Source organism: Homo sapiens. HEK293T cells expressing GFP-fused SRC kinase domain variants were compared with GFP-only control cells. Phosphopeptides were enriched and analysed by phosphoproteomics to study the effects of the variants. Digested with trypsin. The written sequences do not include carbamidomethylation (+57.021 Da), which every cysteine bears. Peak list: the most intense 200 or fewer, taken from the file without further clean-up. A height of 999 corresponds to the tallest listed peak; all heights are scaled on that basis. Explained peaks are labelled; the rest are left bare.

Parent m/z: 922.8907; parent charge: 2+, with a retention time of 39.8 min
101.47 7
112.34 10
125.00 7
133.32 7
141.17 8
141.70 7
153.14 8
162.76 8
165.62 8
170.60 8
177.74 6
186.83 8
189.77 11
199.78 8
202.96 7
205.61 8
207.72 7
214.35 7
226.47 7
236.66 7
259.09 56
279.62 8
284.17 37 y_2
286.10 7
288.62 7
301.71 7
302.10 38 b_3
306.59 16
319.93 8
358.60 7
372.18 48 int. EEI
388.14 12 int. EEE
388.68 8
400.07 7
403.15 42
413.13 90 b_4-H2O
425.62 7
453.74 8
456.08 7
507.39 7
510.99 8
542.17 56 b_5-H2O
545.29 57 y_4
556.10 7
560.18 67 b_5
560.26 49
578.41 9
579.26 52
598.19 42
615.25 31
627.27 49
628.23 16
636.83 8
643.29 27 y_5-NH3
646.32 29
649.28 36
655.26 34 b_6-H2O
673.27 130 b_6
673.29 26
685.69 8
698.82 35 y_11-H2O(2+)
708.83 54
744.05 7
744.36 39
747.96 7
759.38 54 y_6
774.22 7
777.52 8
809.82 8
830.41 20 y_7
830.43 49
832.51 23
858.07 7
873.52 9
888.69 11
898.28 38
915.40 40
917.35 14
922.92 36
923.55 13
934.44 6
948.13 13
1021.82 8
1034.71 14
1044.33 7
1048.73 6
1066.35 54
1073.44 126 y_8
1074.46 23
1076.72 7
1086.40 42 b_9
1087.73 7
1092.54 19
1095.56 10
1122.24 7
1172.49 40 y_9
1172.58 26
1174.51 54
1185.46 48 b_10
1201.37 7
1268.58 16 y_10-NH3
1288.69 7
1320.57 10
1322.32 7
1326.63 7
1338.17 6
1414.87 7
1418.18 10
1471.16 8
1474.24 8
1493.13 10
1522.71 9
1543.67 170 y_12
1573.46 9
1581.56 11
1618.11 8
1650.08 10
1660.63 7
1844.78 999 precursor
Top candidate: DGEEEIVY(+79.97)AVDFNHK 99%
PTMs: phosphorylation on Y8
Calculated mass: 1843.7666 Da
From protein: Cleavage and polyadenylation specificity factor subunit 2 (CPSF2, Q9P2I0)
Location: 165-179
Residues the ladder does not order: D1-E3, F12-N13, H14-K15